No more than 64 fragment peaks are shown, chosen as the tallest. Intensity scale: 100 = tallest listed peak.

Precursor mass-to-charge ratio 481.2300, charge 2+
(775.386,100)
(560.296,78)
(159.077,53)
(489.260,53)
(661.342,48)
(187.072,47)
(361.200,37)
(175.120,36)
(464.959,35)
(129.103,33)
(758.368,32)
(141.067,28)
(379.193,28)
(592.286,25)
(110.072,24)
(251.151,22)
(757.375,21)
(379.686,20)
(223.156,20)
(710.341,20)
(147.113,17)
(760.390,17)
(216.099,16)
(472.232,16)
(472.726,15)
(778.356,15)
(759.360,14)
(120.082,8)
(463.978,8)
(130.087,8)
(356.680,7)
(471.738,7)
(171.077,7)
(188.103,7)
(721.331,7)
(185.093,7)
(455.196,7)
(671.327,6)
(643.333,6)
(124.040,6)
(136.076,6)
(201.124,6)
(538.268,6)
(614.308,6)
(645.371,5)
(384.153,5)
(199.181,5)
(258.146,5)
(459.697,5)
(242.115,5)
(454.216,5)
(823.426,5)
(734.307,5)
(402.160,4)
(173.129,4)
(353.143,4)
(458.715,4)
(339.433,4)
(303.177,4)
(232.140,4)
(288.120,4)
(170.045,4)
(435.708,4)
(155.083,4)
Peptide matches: {"GENTAQWR": "secure, 99%"}
Mods: none
Molecular formula: C40H60N14O14
Precursor error: +4.3 ppm
Explained intensity: 55%
Taxon: Homo sapiens
Order not shown by the fragments: G1-E2
Ion assignments: 775.386: y6 | 560.296: y4 | 159.077: a2 | 489.260: y3 | 661.342: y5 | 187.072: b2 | 361.200: y2 | 175.120: y1 | 758.368: y6-17 | 379.193: y6-18(2+) | 757.375: y6-18 | 379.686: y6-17(2+) | 216.099: int. NT | 188.103: int. NT-28 | 643.333: y5-18 | 384.153: b4-18 | 402.160: b4

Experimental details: Material from Homo sapiens was analysed. Spectra were acquired by HCD fragmentation.